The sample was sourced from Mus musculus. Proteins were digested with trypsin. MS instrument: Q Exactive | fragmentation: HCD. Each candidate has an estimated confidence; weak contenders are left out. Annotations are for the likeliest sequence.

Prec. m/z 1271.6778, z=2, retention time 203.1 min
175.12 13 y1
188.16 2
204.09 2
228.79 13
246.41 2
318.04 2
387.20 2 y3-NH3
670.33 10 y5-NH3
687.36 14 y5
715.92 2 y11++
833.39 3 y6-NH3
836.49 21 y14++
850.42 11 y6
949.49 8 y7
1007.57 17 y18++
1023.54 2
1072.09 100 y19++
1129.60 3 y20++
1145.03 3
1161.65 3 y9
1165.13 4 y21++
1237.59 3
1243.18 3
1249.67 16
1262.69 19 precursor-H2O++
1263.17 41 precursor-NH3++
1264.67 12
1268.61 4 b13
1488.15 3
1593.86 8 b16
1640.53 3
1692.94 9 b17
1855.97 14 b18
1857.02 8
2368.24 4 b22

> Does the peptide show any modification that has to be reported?
No, there is none to report.

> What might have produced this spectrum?
VNADEVGGEALGRLLVVYPWTQR
Match confidence: 0.99

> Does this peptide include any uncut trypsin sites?
1 missed, following R13.

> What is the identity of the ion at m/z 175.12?
The peak at m/z 175.12 is the ion y1, which here means the last residue (R), charge 1+.

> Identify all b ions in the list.
b13, b16, b17, b18 and b22.